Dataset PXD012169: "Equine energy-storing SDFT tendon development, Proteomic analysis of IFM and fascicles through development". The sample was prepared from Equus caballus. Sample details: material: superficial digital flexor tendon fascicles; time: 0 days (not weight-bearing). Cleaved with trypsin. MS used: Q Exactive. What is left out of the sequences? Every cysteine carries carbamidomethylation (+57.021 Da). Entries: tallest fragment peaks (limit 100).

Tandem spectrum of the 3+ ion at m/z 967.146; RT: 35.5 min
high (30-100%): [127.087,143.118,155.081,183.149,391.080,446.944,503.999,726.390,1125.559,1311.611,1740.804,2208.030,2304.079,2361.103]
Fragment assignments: int GP-CO (127.087); a2 (143.118); int GP (155.081); y8 (726.390); y13 (1125.559); y15 (1311.611); y26 (2304.079); y27 (2361.103)
Top candidate: GLTGPIGP(ox)P(ox)GPAGAP(ox)GDKGETGPSGPAGPTGAR
Match confidence: unlikely, 15%
Competing matches: GLTGPIGPP(ox)GP(ox)AGAP(ox)GDKGETGPSGPAGPTGAR, unlikely, 15%; GLTGP(ox)IGPP(ox)GPAGAP(ox)GDKGETGPSGPAGPTGAR, unlikely, 5%
Observed mass: 2898.416 Da